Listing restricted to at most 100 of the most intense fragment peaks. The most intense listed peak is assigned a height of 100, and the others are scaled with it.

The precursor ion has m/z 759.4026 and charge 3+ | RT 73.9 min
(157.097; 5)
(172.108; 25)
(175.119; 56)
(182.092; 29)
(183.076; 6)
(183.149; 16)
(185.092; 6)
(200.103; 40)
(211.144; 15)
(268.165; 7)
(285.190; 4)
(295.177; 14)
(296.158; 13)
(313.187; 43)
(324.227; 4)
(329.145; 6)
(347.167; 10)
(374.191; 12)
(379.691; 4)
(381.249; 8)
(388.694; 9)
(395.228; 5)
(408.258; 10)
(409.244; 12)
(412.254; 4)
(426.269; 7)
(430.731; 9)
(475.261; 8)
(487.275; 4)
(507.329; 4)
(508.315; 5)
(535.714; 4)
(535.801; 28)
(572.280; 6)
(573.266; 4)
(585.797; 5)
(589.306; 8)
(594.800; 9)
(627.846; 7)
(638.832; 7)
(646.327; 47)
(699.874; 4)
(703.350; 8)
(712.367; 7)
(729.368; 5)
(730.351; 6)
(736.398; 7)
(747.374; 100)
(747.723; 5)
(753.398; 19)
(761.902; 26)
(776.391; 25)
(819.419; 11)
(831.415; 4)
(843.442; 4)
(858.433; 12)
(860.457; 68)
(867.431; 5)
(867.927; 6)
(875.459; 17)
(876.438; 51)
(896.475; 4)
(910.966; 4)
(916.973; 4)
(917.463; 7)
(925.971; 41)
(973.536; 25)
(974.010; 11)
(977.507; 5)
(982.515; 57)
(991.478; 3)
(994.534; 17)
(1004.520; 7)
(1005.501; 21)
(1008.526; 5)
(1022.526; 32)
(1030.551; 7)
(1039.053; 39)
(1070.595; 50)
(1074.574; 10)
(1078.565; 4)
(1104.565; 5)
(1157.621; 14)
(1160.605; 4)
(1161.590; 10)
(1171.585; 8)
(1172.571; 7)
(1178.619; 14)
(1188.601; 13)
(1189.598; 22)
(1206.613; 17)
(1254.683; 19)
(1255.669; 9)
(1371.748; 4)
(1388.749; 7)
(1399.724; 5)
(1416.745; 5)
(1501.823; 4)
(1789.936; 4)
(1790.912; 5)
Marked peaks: y7 (747.374); y8 (860.457); y18^2 (982.515); y1 (175.119); y16^2 (876.438); y10 (1070.595); y6 (646.327); b3 (313.187); y17^2 (925.971); b2 (200.103); y19^2 (1039.053); b9 (1022.526); b2-H2O (182.092); y10^2 (535.801); a2 (172.108); y9 (973.536); b7 (776.391); b9-NH3 (1005.501); y12 (1254.683); precursor-H2O^3 (753.398); b8 (875.459); b11 (1206.613); a9 (994.534); internal-PL-CO (183.149); internal-PL (211.144); b3-H2O (295.177); y11 (1157.621); a11 (1178.619); b3-NH3 (296.158); b11-H2O (1188.601); b4-NH3 (409.244); y7^2 (374.191); b8-NH3 (858.433); y15^2 (819.419); y3 (347.167); y20^2 (1074.574); b4-H2O (408.258); y8^2 (430.731); y12 iso1 (1255.669); y5 (589.306); y4 (475.261); b9-H2O (1004.520); y17-NH3^2 (917.463); b4 (426.269); y12^2 (627.846); y19-NH3^2 (1030.551); a13 (1388.749); b2-NH3 (183.076); y7-NH3 (730.351); internal-PS (185.092); y16-NH3^2 (867.927); y5-NH3 (572.280); b13-NH3 (1399.724); internal-PS-CO (157.097); y16-H2O^2 (867.431); y7-H2O (729.368); b13 (1416.745); internal-PSPL (395.228); b5-NH3 (508.315); internal-PLI (324.227); y17-H2O^2 (916.973); b5-H2O (507.329); y9^2 (487.275); a3 (285.190)
Likeliest peptide: QAILVNDVFPSPLITGNKGDR plus a sodium ion in place of a proton (+21.982 Da), site not determined
Chance of being right: 90%
Measured neutral mass: 2275.186 Da

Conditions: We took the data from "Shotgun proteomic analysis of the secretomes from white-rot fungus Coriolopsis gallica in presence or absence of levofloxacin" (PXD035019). The sample comes from Coriolopsis gallica. The study tests whether the white-rot fungus Coriolopsis gallica degrades the fluoroquinolone antibiotic levofloxacin and which secreted enzymes may be involved. Secretomes of liquid cultures grown with or without levofloxacin (biological triplicates) were compared by shotgun proteomics. Recorded for this sample: strain: CLBE55 (BRFM 3473); material: culture supernatant (secretome); medium: M7 medium with 300 µM CuSO4. Protease for the digest: trypsin. Recorded on Q Exactive HF.